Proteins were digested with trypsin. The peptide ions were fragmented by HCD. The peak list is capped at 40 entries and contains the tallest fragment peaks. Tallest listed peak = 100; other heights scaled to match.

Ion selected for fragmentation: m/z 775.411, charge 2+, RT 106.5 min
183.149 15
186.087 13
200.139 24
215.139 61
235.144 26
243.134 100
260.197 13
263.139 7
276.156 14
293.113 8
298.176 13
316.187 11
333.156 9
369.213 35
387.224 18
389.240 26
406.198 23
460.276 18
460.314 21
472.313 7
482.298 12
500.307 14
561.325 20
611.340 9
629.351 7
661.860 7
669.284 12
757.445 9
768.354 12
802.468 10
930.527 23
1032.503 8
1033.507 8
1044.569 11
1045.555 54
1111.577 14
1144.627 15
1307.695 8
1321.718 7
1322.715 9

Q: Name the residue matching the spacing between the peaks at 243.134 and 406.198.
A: A residue mass of 163.063, that of tyrosine (Y), matches the observed gap of 163.064.

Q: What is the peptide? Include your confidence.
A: IEYVN[Deamidated]GANEVTVLK [99%]

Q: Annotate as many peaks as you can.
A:
* 186.087 = int(AN)
* 215.139 = a(2)
* 235.144 = int(YV-CO)
* 243.134 = b(2)
* 260.197 = y(2)
* 263.139 = int(YV)
* 293.113 = int(EY)
* 406.198 = b(3)
* 460.314 = y(4)
* 802.468 = y(7)
* 930.527 = y(9)
* 1045.555 = y(10)
* 1144.627 = y(11)
* 1307.695 = y(12)

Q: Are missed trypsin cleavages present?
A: No.

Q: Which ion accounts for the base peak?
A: You are looking at b(2) at m/z 243.134, which corresponds to the first 2 residues (IE), charge 1+.

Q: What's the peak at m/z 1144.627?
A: m/z: 1144.627 | Ion: y(11) | Description: the last 11 residues (VNGANEVTVLK), charge 1+